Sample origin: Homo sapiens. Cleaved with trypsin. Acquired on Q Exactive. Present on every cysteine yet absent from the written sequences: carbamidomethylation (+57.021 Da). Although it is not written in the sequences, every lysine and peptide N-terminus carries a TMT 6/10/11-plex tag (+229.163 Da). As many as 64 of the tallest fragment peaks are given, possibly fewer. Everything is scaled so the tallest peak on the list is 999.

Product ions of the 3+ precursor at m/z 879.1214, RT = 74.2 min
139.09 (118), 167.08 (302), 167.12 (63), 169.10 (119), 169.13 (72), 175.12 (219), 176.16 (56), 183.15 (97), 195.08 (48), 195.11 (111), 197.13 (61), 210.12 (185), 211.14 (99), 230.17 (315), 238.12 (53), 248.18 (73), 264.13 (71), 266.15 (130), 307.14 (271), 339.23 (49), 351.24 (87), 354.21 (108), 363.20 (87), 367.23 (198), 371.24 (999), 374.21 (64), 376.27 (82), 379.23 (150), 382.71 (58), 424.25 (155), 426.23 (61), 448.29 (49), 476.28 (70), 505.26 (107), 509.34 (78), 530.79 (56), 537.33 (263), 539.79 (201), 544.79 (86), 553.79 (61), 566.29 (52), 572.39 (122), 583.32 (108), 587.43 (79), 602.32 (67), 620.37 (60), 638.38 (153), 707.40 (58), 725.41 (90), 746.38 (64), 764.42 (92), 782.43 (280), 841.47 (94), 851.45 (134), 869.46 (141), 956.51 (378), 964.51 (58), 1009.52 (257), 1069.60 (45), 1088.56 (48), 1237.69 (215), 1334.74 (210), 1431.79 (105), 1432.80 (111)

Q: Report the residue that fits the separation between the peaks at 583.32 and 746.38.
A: The interval measures 163.06 and matches tyrosine (Y), residue mass 163.06.

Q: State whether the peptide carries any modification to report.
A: Yes, list phosphorylation on S9.

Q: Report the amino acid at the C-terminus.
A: Arginine, i.e. R.

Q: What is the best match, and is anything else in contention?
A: HGLTSGSAS[Phospho]PPPPALPLYPDPVR 85% or HGLTSGS[Phospho]ASPPPPALPLYPDPVR 15%

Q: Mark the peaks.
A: 175.12 y(1); 371.24 y(3); 583.32 y(5); 746.38 y(6); 956.51 y(8); 1069.60 y(9); 1237.69 y(11); 1334.74 y(12); 1431.79 y(13); 367.23 b(1); 424.25 b(2); 537.33 b(3); 638.38 b(4); 725.41 b(5); 782.43 b(6); 869.46 b(7); 354.21 y(3)-NH3; 566.29 y(5)-NH3; 620.37 b(4)-H2O; 707.40 b(5)-H2O; 764.42 b(6)-H2O; 382.71 b(6)-H2O 2+; 851.45 b(7)-H2O; 426.23 b(7)-H2O 2+; 1009.52 b(9)-H3PO4; 505.26 b(9)-H3PO4 2+; 553.79 b(10)-H3PO4 2+; 602.32 b(11)-H3PO4 2+; 339.23 a(1); 509.34 a(3); 841.47 a(7); 167.12 int PP-CO; 169.10 int PA; 169.13 int PV-CO; 183.15 int LP-CO; 195.11 int PP; 197.13 int PV; 211.14 int LP; 266.15 int PPA; 363.20 int PPPA; 374.21 int PLY; 379.23 int PPAL; 476.28 int PPPAL; 230.17 tag ion; 1432.80 y(13) iso1

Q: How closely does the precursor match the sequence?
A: The theoretical m/z is 879.1209, which gives an error of +0.5 ppm.

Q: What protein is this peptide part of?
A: Zinc finger protein 592 (ZNF592, Q92610), residues 683 to 705.

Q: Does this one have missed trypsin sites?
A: No.

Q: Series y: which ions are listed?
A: y1, y3, y5, y6, y8, y9, y11, y12 and y13.